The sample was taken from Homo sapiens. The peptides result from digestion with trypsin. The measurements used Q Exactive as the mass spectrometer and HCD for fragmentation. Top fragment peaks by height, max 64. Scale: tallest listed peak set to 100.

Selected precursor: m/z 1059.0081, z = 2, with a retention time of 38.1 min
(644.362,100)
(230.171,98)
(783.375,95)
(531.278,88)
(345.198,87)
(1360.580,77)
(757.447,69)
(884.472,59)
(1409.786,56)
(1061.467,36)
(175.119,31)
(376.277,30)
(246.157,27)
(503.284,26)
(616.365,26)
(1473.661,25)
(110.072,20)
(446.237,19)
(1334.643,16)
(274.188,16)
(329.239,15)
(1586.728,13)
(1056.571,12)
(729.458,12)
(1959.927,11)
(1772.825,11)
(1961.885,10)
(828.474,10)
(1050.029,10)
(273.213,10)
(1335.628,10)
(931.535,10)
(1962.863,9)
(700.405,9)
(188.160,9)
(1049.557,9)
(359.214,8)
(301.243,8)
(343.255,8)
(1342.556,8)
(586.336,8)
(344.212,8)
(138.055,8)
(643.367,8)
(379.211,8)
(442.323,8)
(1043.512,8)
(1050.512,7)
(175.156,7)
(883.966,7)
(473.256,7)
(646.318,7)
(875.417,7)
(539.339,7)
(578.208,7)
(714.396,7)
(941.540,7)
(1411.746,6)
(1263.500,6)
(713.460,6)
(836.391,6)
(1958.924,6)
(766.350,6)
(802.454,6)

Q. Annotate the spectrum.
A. 175.119 is y1 +R; 246.157 is y2 +A; 446.237 is y4 +AE; 646.318 is y6 +AE; 783.375 is y7 +H; 1061.467 is y9 +YD; 1360.580 is y12 +PSD; 1473.661 is y13 +L; 1772.825 is y15 +WI; 345.198 is b1 +(tmt)-D; 531.278 is b2 +W; 644.362 is b3 +I; 757.447 is b4 +L; 941.540 is b6 +PS; 1334.643 is b9 +DYD; 836.391 is b12^2+ +HAE; 766.350 is y7-NH3; 503.284 is a2; 616.365 is a3; 578.208 is PSDYD internal; 110.072 is imm. H; 230.171 is tag ion

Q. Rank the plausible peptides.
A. (tmt)-DWILPSDYDHAEAEAR
Confidence: highly likely, 90%

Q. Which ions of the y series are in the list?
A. y1, y2, y4, y6, y7, y9, y12, y13 and y15.

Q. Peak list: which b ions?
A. b1, b2, b3, b4, b6, b9 and b12.

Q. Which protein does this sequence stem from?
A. Calumenin (CALU, O43852), residues 256 to 271.

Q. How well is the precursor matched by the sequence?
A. From the calculated m/z, 1059.0105, an error of -2.3 ppm follows.